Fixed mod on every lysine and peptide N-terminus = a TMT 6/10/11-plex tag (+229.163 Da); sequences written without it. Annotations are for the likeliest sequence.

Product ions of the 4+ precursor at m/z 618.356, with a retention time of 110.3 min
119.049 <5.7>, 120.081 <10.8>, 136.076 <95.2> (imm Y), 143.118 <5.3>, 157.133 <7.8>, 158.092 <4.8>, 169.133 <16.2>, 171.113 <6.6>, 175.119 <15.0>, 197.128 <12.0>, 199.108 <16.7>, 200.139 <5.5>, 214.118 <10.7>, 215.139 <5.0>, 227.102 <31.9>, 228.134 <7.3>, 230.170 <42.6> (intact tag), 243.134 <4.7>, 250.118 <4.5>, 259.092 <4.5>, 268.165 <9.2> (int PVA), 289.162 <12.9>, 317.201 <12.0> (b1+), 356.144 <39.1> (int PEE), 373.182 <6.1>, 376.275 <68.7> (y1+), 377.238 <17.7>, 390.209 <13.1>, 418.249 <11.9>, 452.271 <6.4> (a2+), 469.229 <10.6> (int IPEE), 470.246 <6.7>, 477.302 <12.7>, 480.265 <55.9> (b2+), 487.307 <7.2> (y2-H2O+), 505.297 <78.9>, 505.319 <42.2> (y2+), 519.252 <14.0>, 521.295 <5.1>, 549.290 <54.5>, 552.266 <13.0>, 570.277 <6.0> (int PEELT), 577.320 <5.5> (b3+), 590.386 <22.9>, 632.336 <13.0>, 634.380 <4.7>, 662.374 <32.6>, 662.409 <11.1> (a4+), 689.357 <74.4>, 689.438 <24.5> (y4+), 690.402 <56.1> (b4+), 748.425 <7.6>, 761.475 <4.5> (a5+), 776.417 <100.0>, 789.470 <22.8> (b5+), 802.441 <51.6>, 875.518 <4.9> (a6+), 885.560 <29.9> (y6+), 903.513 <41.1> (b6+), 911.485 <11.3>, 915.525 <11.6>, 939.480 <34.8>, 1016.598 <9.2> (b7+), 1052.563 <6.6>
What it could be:
1) SYPIVNIPEELTPVAIEK (99%)
PTMs: only the fixed ones; Calculated monoisotopic mass: 2469.4136 Da; Share of listed intensity explained: 43%; Backbone bonds with an ion: 11 of 17; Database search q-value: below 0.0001; Protein: Carboxylic ester hydrolase (LOC100051065, A0A3Q2LAR7); Protein positions: 383-400
Probably co-isolated: STMINYLLGLENTR (3+, m/z 618.67): y1+ 175.119 | y3+ 390.209 | b2+ 418.249 | y4+ 519.252 | b3+ 549.290 | y5+ 632.336 | b4+ 662.374 | y6+ 689.357 | b5+ 776.417 | y7+ 802.441 | y8+ 915.525 | b6+ 939.480 | b7+ 1052.563

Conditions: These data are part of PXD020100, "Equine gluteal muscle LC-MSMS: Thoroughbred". The biological material was derived from Equus caballus. The peptides come from proteins digested with trypsin. For these measurements the instrument was Q Exactive HF.